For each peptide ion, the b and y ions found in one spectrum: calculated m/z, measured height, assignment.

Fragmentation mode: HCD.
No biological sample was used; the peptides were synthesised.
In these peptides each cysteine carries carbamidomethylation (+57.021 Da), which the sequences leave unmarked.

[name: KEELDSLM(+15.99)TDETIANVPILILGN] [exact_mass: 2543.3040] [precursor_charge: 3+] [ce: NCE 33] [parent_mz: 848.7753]
133.061:1.000 [y1+]
190.082:0.772 [y2+]
258.145:0.076 [b2+]
303.166:0.519 [y3+]
387.187:0.063 [b3+]
416.250:0.101 [y4+]
500.271:0.127 [b4+]
529.334:0.063 [y5+]
532.252:0.051 [b9++]
615.298:0.190 [b5+]
654.287:0.089 [b11++]
702.330:0.114 [b6+]
704.811:0.253 [b12++]
739.471:0.089 [y7+]
761.353:0.114 [b13++]
796.872:0.089 [b14++]
815.415:0.266 [b7+]
853.893:0.190 [b15++]
903.427:0.544 [b16++]
962.450:0.165 [b8+]
1178.525:0.101 [b10+]
1307.567:0.076 [b11+]
1408.615:0.076 [b12+]

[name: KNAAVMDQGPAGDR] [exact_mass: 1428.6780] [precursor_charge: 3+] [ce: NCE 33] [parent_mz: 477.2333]
175.119:0.280 [y1+]
243.145:0.060 [b2+]
258.132:0.540 [y5++]
286.643:0.080 [y6++]
290.146:0.030 [y2+]
308.168:0.010 [b6++]
314.182:0.060 [b3+]
347.167:0.390 [y3+]
365.681:0.030 [b7++]
385.219:0.150 [b4+]
418.204:0.590 [y4+]
458.221:0.030 [b9++]
484.288:0.800 [b5+]
515.257:1.000 [y5+]
572.279:0.980 [y6+]
615.328:0.260 [b6+]
700.337:0.130 [y7+]
730.355:0.230 [b7+]
815.364:0.100 [y8+]
858.414:0.020 [b8+]
915.435:0.040 [b9+]

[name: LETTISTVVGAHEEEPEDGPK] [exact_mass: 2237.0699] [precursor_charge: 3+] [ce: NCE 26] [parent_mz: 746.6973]
243.134:0.500 [b2+]
301.187:0.160 [y3+]
344.182:0.080 [b3+]
416.214:0.030 [y4+]
445.229:0.050 [b4+]
558.313:0.030 [b5+]
583.752:0.050 [y10++]
619.270:0.020 [y11++]
642.309:0.080 [y6+]
647.781:0.110 [y12++]
697.315:0.190 [y13++]
746.849:0.170 [y14++]
771.352:0.030 [y7+]
797.373:0.180 [y15++]
840.889:1.000 [y16++]
897.431:0.370 [y17++]
900.395:0.030 [y8+]
947.955:0.310 [y18++]
998.479:0.960 [y19++]
1029.437:0.060 [y9+]
1063.000:0.120 [y20++]
1166.496:0.070 [y10+]
1237.533:0.020 [y11+]
1294.555:0.100 [y12+]
1393.623:0.050 [y13+]

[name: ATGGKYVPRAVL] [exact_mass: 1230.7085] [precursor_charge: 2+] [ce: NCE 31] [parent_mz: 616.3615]
132.102:0.050 [y1+]
173.092:0.110 [b2+]
287.135:0.080 [b4+]
415.230:0.150 [b5+]
458.309:0.040 [y4+]
465.761:0.080 [b9++]
473.298:0.110 [y8++]
501.280:0.100 [b10++]
501.808:0.120 [y9++]
530.319:0.610 [y10++]
550.814:0.290 [b11++]
555.361:0.730 [y5+]
578.293:0.150 [b6+]
580.843:0.550 [y11++]
654.430:0.400 [y6+]
677.362:0.230 [b7+]
817.493:1.000 [y7+]
1002.609:0.050 [y9+]
1059.631:0.210 [y10+]

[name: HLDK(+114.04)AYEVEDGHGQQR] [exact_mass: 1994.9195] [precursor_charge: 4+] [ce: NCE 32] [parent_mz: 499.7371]
175.119:0.110 [y1+]
244.632:0.020 [y4++]
251.150:0.330 [b2+]
303.178:0.080 [y2+]
304.661:0.060 [b4++]
313.162:0.200 [y5++]
340.180:0.110 [b5++]
341.673:0.350 [y6++]
366.177:0.160 [b3+]
399.186:0.350 [y7++]
421.711:0.050 [b6++]
431.236:0.110 [y3+]
439.865:0.020 [y11+++]
463.707:0.520 [y8++]
486.233:0.040 [b7++]
488.258:0.790 [y4+]
513.242:1.000 [y9++]
544.257:0.020 [y13+++]
577.763:0.590 [y10++]
608.315:0.100 [b4+]
625.316:0.150 [y5+]
659.295:0.380 [y11++]
679.352:0.190 [b5+]
682.338:0.280 [y6+]
686.312:0.020 [b11++]
694.813:0.080 [y12++]
797.365:0.280 [y7+]
842.416:0.040 [b6+]
873.396:0.010 [y14++]
926.407:0.240 [y8+]
971.458:0.030 [b7+]
1025.476:0.080 [y9+]
1154.518:0.020 [y10+]

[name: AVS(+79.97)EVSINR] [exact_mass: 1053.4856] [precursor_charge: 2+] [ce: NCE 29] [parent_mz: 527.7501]
171.113:0.270 [b2+]
175.119:0.140 [y1+]
289.162:0.110 [y2+]
294.677:0.030 [y5++]
338.111:0.080 [b3+]
402.246:0.120 [y3+]
467.154:0.040 [b4+]
489.278:1.000 [y4+]
588.346:0.560 [y5+]
717.389:0.200 [y6+]
884.387:0.420 [y7+]

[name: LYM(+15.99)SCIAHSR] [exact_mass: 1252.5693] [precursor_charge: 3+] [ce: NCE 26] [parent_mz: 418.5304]
175.119:0.070 [y1+]
200.109:0.040 [y3++]
235.627:0.030 [y4++]
262.151:0.230 [y2+]
277.155:0.160 [b2+]
292.169:0.020 [y5++]
372.185:0.140 [y6++]
399.210:0.390 [y3+]
415.701:0.440 [y7++]
424.190:0.040 [b3+]
470.247:0.720 [y4+]
489.218:1.000 [y8++]
570.750:0.660 [y9++]
583.331:0.320 [y5+]
671.253:0.040 [b5+]
743.362:0.250 [y6+]
830.394:0.530 [y7+]
977.429:0.020 [y8+]

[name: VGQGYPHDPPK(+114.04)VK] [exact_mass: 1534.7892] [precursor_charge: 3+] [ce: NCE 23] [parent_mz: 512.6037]
157.097:0.090 [b2+]
285.156:0.070 [b3+]
341.716:0.050 [y5++]
370.180:0.020 [b7++]
427.693:0.060 [b8++]
467.759:0.010 [y7++]
505.241:0.010 [b5+]
516.285:0.140 [y8++]
585.372:0.010 [y4+]
597.817:0.020 [y9++]
626.328:0.430 [y10++]
690.357:0.230 [y11++]
718.868:1.000 [y12++]
797.452:0.020 [y6+]
854.379:0.020 [b8+]
1031.563:0.020 [y8+]

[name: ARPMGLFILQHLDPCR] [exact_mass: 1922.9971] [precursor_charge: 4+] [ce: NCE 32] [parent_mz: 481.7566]
175.119:0.070 [y1+]
216.605:0.010 [y3++]
228.146:0.070 [b2+]
257.134:0.030 [b5++]
313.676:0.060 [b6++]
335.150:0.010 [y2+]
387.210:0.040 [b7++]
399.190:0.420 [y6++]
432.202:1.000 [y3+]
443.752:0.010 [b8++]
456.239:0.040 [b4+]
463.219:0.070 [y7++]
513.260:0.770 [b5+]
519.761:0.440 [y8++]
547.229:0.200 [y4+]
576.303:0.350 [y9++]
626.344:0.740 [b6+]
649.837:0.190 [y10++]
660.313:0.250 [y5+]
734.890:0.010 [y12++]
773.413:0.280 [b7+]
797.372:0.330 [y6+]
886.497:0.040 [b8+]
925.431:0.070 [y7+]
1038.515:0.050 [y8+]